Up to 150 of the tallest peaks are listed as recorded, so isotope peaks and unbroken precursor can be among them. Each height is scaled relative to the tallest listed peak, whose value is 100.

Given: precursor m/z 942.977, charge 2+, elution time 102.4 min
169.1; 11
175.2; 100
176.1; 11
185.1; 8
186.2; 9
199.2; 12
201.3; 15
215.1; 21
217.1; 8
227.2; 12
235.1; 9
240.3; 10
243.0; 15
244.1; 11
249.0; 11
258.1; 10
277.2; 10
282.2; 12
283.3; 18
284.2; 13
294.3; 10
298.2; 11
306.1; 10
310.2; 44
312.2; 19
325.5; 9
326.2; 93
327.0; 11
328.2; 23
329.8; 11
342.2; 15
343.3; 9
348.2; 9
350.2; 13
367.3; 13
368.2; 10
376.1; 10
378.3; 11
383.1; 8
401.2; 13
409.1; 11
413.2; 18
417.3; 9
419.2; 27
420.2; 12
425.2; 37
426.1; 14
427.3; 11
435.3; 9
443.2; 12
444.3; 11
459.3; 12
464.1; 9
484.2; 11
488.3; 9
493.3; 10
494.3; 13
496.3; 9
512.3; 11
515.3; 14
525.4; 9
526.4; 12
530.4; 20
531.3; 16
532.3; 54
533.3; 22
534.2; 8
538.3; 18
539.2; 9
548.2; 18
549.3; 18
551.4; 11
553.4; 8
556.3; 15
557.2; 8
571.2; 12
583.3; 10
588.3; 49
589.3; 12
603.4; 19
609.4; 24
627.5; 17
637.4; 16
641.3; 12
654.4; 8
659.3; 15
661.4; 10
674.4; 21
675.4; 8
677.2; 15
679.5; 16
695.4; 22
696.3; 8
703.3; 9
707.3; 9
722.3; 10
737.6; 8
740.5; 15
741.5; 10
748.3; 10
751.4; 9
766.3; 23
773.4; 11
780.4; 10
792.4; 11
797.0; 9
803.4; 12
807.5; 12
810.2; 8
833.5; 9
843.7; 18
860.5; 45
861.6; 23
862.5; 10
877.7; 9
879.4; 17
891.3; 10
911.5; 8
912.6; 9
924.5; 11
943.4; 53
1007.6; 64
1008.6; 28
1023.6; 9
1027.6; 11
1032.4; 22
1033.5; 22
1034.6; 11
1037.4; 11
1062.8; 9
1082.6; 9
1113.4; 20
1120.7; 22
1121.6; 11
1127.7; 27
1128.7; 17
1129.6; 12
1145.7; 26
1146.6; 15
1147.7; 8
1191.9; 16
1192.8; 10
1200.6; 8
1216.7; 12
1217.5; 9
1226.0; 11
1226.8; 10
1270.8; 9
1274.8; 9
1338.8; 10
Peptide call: LTILDLALGDSGQYVC[+47.9847]R
P(correct): 0.90
PTMs: trioxidation on C16
Chemical formula: C80H133N21O29S
Explained intensity: 29%
Bond coverage: 12 of 16
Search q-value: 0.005
Protein match: Obscurin (OBSCN, Q5VST9)
Ions assigned: [(175.2, "y1"), (215.1, "b2"), (310.2, "b3-H2O"), (326.2, "y2"), (328.2, "b3"), (425.2, "y3"), (426.1, "y3 iso1"), (538.3, "b5-H2O"), (539.2, "b5-H2O iso1"), (556.3, "b5"), (571.2, "y4-NH3"), (588.3, "y4"), (589.3, "y4 iso1"), (740.5, "b7"), (773.4, "y6"), (860.5, "y7"), (861.6, "y7 iso1"), (1007.6, "b10-H2O"), (1008.6, "b10-H2O iso1"), (1032.4, "y9"), (1216.7, "y11"), (1217.5, "y11 iso1")]

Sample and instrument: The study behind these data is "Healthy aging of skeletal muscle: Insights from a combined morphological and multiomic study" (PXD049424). Material from Homo sapiens was analysed. Sample conditions: material: skeletal muscle biopsy; clinical group: healthy (no neuromuscular disorder); extract: whole tissue protein lysate, tryptic digest. The proteins were cleaved with trypsin. Acquisition: HCD on Orbitrap Fusion Lumos. MS2 resolution: low (0.5 m/z tolerance).